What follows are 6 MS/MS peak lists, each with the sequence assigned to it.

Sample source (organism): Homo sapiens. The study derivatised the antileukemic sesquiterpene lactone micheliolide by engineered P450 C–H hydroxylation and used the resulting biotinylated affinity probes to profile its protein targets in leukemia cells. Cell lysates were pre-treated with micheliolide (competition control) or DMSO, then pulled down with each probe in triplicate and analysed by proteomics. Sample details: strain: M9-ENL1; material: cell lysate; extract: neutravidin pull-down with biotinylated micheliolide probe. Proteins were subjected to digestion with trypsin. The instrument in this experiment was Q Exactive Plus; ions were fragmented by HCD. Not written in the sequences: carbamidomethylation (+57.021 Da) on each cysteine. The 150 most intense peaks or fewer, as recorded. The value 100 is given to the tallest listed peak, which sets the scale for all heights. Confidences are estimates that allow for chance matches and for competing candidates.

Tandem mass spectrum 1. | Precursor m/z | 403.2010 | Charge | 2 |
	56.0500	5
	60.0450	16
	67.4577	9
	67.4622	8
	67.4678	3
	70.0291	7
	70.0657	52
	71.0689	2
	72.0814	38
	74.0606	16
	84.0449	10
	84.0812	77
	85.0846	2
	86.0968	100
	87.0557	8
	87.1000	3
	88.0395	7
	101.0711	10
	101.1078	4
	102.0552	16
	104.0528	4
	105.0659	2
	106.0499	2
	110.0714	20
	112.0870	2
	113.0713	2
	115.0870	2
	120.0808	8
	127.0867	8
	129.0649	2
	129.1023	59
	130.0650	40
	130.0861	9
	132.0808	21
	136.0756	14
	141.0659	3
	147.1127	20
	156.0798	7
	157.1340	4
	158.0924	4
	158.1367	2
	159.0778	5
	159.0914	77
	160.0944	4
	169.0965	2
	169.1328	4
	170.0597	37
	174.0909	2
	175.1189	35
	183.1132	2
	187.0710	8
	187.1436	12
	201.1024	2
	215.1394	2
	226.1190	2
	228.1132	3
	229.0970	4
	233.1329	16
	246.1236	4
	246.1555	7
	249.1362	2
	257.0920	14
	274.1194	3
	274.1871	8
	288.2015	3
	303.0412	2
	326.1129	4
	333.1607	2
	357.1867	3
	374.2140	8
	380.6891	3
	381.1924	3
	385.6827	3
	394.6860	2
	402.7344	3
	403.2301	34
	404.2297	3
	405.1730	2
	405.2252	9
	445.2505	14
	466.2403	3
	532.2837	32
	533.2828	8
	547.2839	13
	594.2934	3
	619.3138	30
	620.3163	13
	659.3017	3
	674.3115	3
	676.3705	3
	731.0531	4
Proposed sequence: WSSAQAR - very high
Mods: none
Intensity explained: 26%
Order not shown by the fragments: none
Explained peaks:
immonium S	60.0450
immonium Q-NH3	84.0449
immonium Q	101.0711
immonium R-NH3	112.0870
y1-NH3	158.0924
immonium W	159.0914
immonium W isotope	160.0944
y1	175.1189
a2	246.1236
y2	246.1555
b2	274.1194
y3-NH3	357.1867
y3	374.2140
parent-NH3++	394.6860
y4	445.2505
y5	532.2837
y5 isotope	533.2828
y6	619.3138
y6 isotope	620.3163

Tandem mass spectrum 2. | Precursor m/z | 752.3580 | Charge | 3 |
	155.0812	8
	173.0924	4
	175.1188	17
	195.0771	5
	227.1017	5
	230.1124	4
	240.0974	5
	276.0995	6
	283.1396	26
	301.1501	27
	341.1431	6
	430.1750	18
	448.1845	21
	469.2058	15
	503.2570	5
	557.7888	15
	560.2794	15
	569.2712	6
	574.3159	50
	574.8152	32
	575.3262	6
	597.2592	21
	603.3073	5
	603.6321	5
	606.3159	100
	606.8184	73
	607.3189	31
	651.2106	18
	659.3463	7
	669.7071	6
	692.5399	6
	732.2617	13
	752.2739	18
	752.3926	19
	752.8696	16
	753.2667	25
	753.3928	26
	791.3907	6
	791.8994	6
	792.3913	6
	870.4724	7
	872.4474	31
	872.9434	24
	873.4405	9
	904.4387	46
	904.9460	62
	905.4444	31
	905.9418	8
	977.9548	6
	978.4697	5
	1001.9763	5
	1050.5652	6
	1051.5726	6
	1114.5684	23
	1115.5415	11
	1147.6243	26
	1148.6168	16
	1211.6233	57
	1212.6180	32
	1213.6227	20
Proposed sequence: ATQM(+15.99)PEGGQGAPPM(+15.99)YQLYKR - high
Mods: oxidation on M4 and oxidation on M14
Intensity explained: 76%
Order not shown by the fragments: A1-T2, P5-E6, G7-A11, P13-M14, Y15-K19
Explained peaks:
b2-H2O	155.0812
b2	173.0924
y1	175.1188
PE internal	227.1017
TQ internal	230.1124
QM(+15.99) internal	276.0995
b3-H2O	283.1396
b3	301.1501
PEGG internal	341.1431
b4-H2O	430.1750
b4	448.1845
PEGGQ internal	469.2058
y8++	557.7888
y9-CH4SO++	574.3159
y9-CH4SO++ isotope	574.8152
y9++	606.3159
y9++ isotope	606.8184
y9++ 2nd isotope	607.3189
y14++	791.3907
y14++ isotope	791.8994
y6	870.4724
y16-CH4SO++	872.4474
y16-CH4SO++ isotope	872.9434
y16-CH4SO++ 2nd isotope	873.4405
y16++	904.4387
y16++ isotope	904.9460
y16++ 2nd isotope	905.4444
y16++ 3rd isotope	905.9418
y17++	977.9548
y8-CH4SO	1050.5652
y8-CH4SO isotope	1051.5726
y8	1114.5684
y9-CH4SO	1147.6243
y9	1211.6233
y9 isotope	1212.6180
y9 2nd isotope	1213.6227

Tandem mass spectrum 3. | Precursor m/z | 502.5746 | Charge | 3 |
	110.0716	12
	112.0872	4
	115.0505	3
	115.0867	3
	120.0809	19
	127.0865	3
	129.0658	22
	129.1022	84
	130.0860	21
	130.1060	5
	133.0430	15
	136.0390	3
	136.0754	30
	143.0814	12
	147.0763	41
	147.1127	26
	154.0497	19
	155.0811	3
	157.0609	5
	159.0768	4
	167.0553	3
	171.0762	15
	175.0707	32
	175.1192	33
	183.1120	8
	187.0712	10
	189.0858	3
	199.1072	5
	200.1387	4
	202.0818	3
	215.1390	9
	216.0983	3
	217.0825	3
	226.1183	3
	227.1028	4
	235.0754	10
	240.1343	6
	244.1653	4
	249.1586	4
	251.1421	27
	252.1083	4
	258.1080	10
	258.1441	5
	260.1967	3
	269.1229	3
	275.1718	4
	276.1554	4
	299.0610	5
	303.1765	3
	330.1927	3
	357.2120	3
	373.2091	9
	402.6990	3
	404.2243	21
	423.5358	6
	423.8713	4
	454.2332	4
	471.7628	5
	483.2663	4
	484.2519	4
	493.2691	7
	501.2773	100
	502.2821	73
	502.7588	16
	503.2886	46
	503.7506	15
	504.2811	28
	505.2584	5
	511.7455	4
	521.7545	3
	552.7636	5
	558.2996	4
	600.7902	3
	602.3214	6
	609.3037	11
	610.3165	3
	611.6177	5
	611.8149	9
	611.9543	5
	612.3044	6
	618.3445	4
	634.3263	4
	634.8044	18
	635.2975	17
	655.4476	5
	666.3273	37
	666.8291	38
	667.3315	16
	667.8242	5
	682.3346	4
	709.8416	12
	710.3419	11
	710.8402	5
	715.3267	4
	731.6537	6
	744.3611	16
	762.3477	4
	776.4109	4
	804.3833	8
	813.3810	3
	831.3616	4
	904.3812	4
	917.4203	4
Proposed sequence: SSNLRGECTPTQR - very high
Mods: only the fixed ones
Intensity explained: 30%
Order not shown by the fragments: G6-E7
Explained peaks:
immonium R-NH3	112.0872
immonium C(cam)	133.0430
a2	147.0763
b2-H2O	157.0609
b2	175.0707
y1	175.1192
y4++	251.1421
y2	303.1765
y3	404.2243
y4-H2O	483.2663
y4-NH3	484.2519
y9++	552.7636
b5	558.2996
y10-NH3++	600.7902
y5	602.3214
y10++	609.3037
y11++	666.3273
y11++ isotope	666.8291
y11++ 2nd isotope	667.3315
y12++	709.8416
y12++ isotope	710.3419
y12++ 2nd isotope	710.8402
b7	744.3611
y6	762.3477
b8	904.3812

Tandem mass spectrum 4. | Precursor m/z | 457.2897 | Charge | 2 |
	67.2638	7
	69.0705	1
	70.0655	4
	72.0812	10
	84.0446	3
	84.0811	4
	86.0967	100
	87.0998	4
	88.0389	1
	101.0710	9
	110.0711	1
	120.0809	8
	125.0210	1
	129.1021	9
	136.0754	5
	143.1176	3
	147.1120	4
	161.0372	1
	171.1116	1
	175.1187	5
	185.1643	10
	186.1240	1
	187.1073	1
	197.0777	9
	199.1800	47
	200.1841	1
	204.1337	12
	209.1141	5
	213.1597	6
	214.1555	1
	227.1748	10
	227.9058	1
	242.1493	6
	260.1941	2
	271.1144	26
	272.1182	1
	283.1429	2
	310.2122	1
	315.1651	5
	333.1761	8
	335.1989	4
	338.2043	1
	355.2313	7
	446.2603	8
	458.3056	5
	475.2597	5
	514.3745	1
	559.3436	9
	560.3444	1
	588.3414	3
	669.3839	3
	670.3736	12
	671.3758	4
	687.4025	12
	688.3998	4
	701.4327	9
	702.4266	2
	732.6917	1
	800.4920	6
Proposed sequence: IIQLIEGK - very high
Mods: none
Intensity explained: 68%
Order not shown by the fragments: none
Explained peaks:
immonium E-H2O	84.0446
immonium K-NH3	84.0811
immonium L/I	86.0967
immonium L/I isotope	87.0998
immonium Q	101.0710
y1-H2O	129.1021
y1	147.1120
y2-H2O	186.1240
y2-NH3	187.1073
a2	199.1800
a2 isotope	200.1841
y2	204.1337
IQ-CO internal	214.1555
b2	227.1748
IQ internal	242.1493
y3-H2O	315.1651
y3	333.1761
y6-H2O++	335.1989
b3-NH3	338.2043
b3	355.2313
y4	446.2603
y5	559.3436
y5 isotope	560.3444
y6-NH3	670.3736
y6-NH3 isotope	671.3758
y6	687.4025
y6 isotope	688.3998
y7	800.4920

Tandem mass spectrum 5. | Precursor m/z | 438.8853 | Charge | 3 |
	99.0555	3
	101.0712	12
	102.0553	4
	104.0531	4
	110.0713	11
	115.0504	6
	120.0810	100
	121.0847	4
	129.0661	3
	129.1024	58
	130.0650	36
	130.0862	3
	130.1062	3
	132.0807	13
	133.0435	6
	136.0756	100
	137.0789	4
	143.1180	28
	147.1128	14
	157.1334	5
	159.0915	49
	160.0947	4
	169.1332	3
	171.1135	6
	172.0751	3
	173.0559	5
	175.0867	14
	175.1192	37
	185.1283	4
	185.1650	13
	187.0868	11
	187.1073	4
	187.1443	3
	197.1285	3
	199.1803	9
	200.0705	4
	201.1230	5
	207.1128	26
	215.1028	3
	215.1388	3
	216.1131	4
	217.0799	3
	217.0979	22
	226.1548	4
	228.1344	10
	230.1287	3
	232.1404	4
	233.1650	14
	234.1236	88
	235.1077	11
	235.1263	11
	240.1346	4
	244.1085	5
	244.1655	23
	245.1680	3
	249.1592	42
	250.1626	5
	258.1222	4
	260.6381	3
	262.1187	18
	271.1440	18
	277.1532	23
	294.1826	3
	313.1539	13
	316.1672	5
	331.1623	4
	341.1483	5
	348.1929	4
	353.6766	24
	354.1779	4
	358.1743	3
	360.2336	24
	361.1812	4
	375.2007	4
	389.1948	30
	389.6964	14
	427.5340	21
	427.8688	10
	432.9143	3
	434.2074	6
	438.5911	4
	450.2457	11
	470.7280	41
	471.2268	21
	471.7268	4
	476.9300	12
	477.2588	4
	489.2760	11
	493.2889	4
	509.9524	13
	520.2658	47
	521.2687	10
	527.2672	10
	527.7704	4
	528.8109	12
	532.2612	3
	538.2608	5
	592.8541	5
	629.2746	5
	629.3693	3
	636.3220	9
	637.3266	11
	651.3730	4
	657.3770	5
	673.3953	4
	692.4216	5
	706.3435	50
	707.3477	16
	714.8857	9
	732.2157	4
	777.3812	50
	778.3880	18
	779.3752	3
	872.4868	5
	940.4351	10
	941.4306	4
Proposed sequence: NFLYAWCGKR - very high
Mods: only the fixed ones
Intensity explained: 60%
Order not shown by the fragments: N1-F2, G8-K9
Explained peaks:
immonium F	120.0810
immonium F isotope	121.0847
immonium C(cam)	133.0435
immonium Y	136.0756
immonium Y isotope	137.0789
immonium W	159.0915
immonium W isotope	160.0947
y1	175.1192
YA-CO internal	207.1128
AW-CO internal	230.1287
a2	234.1236
YA internal	235.1077
a2 isotope	235.1263
b2-H2O	244.1085
LY-CO internal	249.1592
LY-CO internal isotope	250.1626
AW internal	258.1222
y4++	260.6381
b2	262.1187
LY internal	277.1532
LYA internal	348.1929
y5++	353.6766
y5++ isotope	354.1779
b3-NH3	358.1743
y3	360.2336
b3	375.2007
y6++	389.1948
y6++ isotope	389.6964
y7++	470.7280
y7++ isotope	471.2268
y7++ 2nd isotope	471.7268
y4	520.2658
y4 isotope	521.2687
y8++	527.2672
y8++ isotope	527.7704
b4	538.2608
y5	706.3435
y5 isotope	707.3477
y6	777.3812
y6 isotope	778.3880
y7	940.4351
y7 isotope	941.4306

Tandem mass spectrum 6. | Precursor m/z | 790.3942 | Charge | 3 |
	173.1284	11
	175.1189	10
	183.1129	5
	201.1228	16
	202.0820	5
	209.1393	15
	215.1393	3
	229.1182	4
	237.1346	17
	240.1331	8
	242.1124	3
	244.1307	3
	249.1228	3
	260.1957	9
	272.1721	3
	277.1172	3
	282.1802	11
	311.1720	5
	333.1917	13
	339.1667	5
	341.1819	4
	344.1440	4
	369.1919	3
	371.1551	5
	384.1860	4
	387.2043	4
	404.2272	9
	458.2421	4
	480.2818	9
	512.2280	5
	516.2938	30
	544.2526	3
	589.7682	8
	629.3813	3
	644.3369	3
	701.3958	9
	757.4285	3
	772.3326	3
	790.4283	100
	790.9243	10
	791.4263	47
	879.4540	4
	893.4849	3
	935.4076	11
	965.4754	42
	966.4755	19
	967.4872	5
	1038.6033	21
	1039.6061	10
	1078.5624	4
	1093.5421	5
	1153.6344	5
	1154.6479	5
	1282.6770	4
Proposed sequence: HVM(+15.99)QPYYKDILPCLDGYLK - very high
Mods: oxidation on M3
Intensity explained: 26%
Order not shown by the fragments: H1-V2, M3-Q4, P5-Y7, K8-D9, P12-D15, G16-Y17, L18-K19
Explained peaks:
a2	209.1393
b2	237.1346
y2	260.1957
y4	480.2818
b4	512.2280
b9++	589.7682
b7	935.4076
y8	965.4754
y8 isotope	966.4755
y8 2nd isotope	967.4872
y9	1078.5624